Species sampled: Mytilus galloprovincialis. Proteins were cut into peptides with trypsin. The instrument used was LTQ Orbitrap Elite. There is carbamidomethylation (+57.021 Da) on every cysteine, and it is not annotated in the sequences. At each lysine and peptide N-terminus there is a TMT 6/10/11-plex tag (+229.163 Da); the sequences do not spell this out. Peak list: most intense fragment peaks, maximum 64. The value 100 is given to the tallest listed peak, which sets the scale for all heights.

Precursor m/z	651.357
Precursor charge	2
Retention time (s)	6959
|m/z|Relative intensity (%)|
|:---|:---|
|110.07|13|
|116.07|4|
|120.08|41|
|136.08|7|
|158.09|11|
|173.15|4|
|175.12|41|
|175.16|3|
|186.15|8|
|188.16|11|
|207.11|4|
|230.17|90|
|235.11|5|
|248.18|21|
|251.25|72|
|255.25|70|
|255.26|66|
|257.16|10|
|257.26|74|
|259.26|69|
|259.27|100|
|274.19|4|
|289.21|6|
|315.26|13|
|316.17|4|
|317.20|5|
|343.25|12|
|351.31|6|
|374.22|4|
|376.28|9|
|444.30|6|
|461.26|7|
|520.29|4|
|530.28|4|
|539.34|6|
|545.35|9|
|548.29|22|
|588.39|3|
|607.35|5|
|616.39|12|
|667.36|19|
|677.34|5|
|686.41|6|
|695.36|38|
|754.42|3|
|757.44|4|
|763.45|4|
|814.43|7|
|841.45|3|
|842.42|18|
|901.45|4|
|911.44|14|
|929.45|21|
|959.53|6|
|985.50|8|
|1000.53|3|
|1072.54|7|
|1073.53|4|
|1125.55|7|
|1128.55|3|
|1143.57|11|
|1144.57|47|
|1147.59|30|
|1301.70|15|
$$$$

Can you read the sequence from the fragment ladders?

Since the precursor at m/z 651.357 has charge 2+, its neutral mass is 1300.699 Da.

y series, reading in from the C-terminus, initial value water plus a proton (19.018):
y1 175.12: +156.10 = R
y2 274.19: +99.07 = V
y(n) 607.35: +333.16 = a gap consistent with F + W
y(n) 754.42: +147.07 = F
y(n) 841.45: +87.03 = S
y(n) 985.50: +144.05 = a gap consistent with G + S
Interval from the last y ion to the full peptide (MH+): 316.21 = S with the terminal +229.16

b series read N-terminus first; origin at a proton (1.007):
b1 317.20: +316.19 = S with the terminal +229.16
b2 374.22: +57.02 = G
b3 461.26: +87.04 = S
b4 548.29: +87.03 = S
b5 695.36: +147.07 = F
b6 842.42: +147.06 = F
b7 929.45: +87.03 = S
From the last b ion up to MH+ less water: 354.25 = a gap that this step does not resolve

Across the two ladders, b 929.45 to the complement of y 274.19: 99.07 = V

Matched to SGSSFFSVVR, 1300.698 Da calc.

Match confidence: 99%
Assigned peaks: 175.12 -> y1+ | 274.19 -> y2+ | 607.35 -> y5+ | 754.42 -> y6+ | 841.45 -> y7+ | 985.50 -> y9+ | 317.20 -> b1+ | 374.22 -> b2+ | 461.26 -> b3+ | 548.29 -> b4+ | 695.36 -> b5+ | 842.42 -> b6+ | 929.45 -> b7+ | 158.09 -> y1-NH3+ | 257.16 -> y2-NH3+ | 530.28 -> b4-H2O+ | 677.34 -> b5-H2O+ | 911.44 -> b7-H2O+ | 289.21 -> a1+ | 520.29 -> a4+ | 667.36 -> a5+ | 814.43 -> a6+ | 901.45 -> a7+ | 1301.70 -> precursor+ | 120.08 -> imm F | 230.17 -> whole tag
Likely also present: LTTAFYK (2+, m/z 651.40): 376.28 -> y1+ | 444.30 -> b2+ | 539.34 -> y2+ | 545.35 -> b3+ | 616.39 -> b4+ | 686.41 -> y3+ | 763.45 -> b5+